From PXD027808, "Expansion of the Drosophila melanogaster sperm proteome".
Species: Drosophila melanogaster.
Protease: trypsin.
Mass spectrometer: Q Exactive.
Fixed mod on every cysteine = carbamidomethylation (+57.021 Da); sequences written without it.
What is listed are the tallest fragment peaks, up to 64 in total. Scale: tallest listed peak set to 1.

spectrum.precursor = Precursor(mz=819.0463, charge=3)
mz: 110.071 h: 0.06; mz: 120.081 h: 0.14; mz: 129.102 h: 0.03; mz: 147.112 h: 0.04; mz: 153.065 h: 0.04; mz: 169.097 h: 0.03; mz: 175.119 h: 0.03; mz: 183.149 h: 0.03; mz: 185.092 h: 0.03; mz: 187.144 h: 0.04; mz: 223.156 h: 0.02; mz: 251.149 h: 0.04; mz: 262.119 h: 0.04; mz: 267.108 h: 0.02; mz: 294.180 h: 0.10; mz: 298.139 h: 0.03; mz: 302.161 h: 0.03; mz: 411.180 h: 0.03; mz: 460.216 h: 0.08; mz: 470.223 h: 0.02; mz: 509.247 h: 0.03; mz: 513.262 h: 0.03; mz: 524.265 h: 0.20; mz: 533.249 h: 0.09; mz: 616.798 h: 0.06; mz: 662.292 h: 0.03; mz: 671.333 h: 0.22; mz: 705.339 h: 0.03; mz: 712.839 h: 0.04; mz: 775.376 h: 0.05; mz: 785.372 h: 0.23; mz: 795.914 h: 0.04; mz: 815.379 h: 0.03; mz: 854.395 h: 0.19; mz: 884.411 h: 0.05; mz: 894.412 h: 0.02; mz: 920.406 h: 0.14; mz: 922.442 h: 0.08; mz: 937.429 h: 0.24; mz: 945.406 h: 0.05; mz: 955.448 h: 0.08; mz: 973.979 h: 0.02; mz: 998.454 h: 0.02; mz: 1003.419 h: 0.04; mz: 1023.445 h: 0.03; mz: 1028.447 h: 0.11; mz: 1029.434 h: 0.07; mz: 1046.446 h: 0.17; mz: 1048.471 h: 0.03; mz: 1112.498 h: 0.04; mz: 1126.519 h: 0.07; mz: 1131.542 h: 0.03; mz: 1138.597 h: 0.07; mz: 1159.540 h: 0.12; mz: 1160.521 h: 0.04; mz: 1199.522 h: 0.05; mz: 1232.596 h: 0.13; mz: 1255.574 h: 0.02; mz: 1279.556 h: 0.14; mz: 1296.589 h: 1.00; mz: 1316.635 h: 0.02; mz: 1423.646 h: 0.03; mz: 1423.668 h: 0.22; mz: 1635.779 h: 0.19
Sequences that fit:
- HLCIFNCTLPSNNSM(ox)DQIFK (very strong, 99%)
Elemental formula: C105H163N29O33S3
Calculated monoisotopic mass: 2454.1130 Da
Bonds covered: 14 of 19
Protein match: Male fertility factor kl3 (kl-3, A8Y5B7)
Observed mass: 2454.117 Da
Order taken from the database: H1-L2, S14-I18
Annotation: 110.071 [Imm-H], 120.081 [Imm-F], 129.102 [y1-H2O], 147.112 [y1], 185.092 [int. PS], 223.156 [a2], 251.149 [b2], 262.119 [int. FN], 294.180 [y2], 411.180 [b3], 524.265 [b4], 671.333 [b5], 705.339 [y12^2], 785.372 [b6], 884.411 [y7], 945.406 [b7], 998.454 [y8], 1028.447 [b8-H2O], 1029.434 [b8-NH3], 1046.446 [b8], 1112.498 [y9], 1131.542 [a9], 1159.540 [b9], 1199.522 [y10], 1279.556 [y11-NH3], 1296.589 [y11]
Likely interfering peptide: ITPAEGFFLEPCTR, charge 2, m/z 819.40; its peaks: 175.119 [y1], 533.249 [y4], 662.292 [y5], 775.376 [y6], 922.442 [y7], 1255.574 [y10], 1423.668 [y12]